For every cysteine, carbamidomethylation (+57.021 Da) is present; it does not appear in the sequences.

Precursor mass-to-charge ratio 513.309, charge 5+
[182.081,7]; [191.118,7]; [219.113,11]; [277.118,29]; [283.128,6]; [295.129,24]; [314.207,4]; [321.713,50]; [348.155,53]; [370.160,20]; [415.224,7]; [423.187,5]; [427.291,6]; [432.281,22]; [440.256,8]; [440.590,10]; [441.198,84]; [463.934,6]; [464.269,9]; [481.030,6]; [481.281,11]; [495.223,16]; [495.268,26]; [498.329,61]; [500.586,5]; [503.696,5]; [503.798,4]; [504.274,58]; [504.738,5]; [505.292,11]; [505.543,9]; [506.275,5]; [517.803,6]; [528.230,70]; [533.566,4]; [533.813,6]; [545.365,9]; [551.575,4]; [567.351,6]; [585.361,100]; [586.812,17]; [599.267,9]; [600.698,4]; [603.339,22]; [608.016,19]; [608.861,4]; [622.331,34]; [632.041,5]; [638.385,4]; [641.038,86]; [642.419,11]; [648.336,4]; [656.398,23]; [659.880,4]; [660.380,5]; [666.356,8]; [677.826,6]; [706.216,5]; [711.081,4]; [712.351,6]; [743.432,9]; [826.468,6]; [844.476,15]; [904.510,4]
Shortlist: no reliable match
Neutral mass: 2561.509 Da

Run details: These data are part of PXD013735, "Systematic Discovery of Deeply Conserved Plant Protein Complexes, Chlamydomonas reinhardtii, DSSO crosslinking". Sample origin: Chlamydomonas reinhardtii. Sample conditions: run type: fraction series; strain: UTEX 90; material: whole-cell native extract; treatment: DSSO crosslinking (0.5 mM, 1 hour); extract: size exclusion chromatography fraction of native extract; fraction: SEC fraction 14. The sample was digested using chymotrypsin. MS2 spectra: CID, acquired on Orbitrap Fusion Lumos.